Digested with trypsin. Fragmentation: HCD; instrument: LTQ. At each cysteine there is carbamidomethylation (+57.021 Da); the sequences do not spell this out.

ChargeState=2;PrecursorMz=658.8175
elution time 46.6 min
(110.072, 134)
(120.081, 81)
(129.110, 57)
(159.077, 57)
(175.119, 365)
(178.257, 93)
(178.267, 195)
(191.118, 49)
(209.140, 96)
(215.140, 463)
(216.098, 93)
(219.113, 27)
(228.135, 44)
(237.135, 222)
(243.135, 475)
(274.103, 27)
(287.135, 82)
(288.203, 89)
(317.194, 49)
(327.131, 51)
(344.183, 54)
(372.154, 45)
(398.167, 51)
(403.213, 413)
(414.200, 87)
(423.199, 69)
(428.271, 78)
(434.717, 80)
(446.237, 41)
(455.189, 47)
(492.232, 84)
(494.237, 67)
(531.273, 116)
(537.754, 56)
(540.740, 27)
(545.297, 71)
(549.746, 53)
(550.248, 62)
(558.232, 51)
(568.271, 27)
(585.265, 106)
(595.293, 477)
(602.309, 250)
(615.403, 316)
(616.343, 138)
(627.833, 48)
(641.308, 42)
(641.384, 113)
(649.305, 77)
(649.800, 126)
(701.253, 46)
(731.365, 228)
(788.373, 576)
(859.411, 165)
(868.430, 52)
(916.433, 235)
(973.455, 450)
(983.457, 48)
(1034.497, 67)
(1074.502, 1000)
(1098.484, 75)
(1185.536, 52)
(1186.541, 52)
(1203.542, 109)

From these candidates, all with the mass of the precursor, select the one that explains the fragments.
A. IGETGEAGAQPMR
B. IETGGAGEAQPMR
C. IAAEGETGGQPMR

IETGGAGEAQPMR, labeled B. Matched b and y ions: 7 for A, 13 for B and 4 for C.

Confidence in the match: secure
Ion assignments:
| m/z | ion |
|---|---|
| 175.119 | y1 |
| 403.213 | y3 |
| 531.273 | y4 |
| 602.309 | y5 |
| 788.373 | y7 |
| 859.411 | y8 |
| 916.433 | y9 |
| 973.455 | y10 |
| 1074.502 | y11 |
| 537.754 | y11++ |
| 1203.542 | y12 |
| 243.135 | b2 |
| 344.183 | b3 |
| 1185.536 | y12-H2O |
| 568.271 | b7-H2O |
| 215.140 | a2 |
| 159.077 | TG internal |
| 216.098 | TGG internal |
| 287.135 | TGGA internal |
| 1186.541 | y12-H2O 13C |